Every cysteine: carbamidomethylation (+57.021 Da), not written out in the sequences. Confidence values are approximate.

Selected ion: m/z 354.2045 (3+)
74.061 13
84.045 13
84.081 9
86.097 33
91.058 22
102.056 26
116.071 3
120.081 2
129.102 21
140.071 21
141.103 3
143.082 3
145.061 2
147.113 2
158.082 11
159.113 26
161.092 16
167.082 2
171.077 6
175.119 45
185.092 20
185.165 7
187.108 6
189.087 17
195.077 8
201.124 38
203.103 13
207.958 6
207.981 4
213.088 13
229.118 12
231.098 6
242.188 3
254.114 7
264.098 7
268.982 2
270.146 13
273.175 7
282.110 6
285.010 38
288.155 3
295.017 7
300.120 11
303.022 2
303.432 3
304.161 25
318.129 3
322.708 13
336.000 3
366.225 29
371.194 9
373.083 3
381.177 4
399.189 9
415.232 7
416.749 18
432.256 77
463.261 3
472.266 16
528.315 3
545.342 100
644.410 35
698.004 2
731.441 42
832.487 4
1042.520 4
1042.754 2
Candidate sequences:
* VETSVIKER (99%)
Modifications: none
Formula: C45H81N13O16
Error: -0.7 ppm
Explained intensity: 75%
Bonds covered: 7 of 8
Protein: Dachshund homolog 1 (DACH1, Q9UI36)
Location: 479-487
Species: Homo sapiens
Order not fixed by the main ion series: V1-E2
Interpreted peaks:
175.119,y1+
304.161,y2+
432.256,y3+
545.342,y4+
273.175,y4++
644.410,y5+
322.708,y5++
731.441,y6+
366.225,y6++
832.487,y7+
416.749,y7++
229.118,b2+
415.232,y3-NH3+
528.315,y4-NH3+
472.266,y8-H2O++
399.189,b4-H2O+
201.124,a2+
159.113,internal-SV-CO
161.092,internal-TS-CO
171.077,internal-TS-H2O
187.108,internal-SV
189.087,internal-TS
203.103,internal-ET-CO
213.088,internal-ET-H2O
231.098,internal-ET
242.188,internal-IK
270.146,internal-TSV-H2O
288.155,internal-TSV
300.120,internal-ETS-H2O
318.129,internal-ETS
74.061,immonium T
84.045,immonium E-H2O
84.081,immonium K-NH3
86.097,immonium L/I
102.056,immonium E

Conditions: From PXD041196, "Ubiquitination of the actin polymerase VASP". The sample originates from Homo sapiens. Sample conditions: strain: HEK293; material: immunoprecipitated Myc-VASP gel band; genotype: overexpression of Myc-tagged human VASP; treatment: MG-132; dose: 10 µM; time: 1 h; extract: Myc immunoprecipitation. Digestion of the proteins employed trypsin. Instrument: Q Exactive HF; fragmentation: HCD.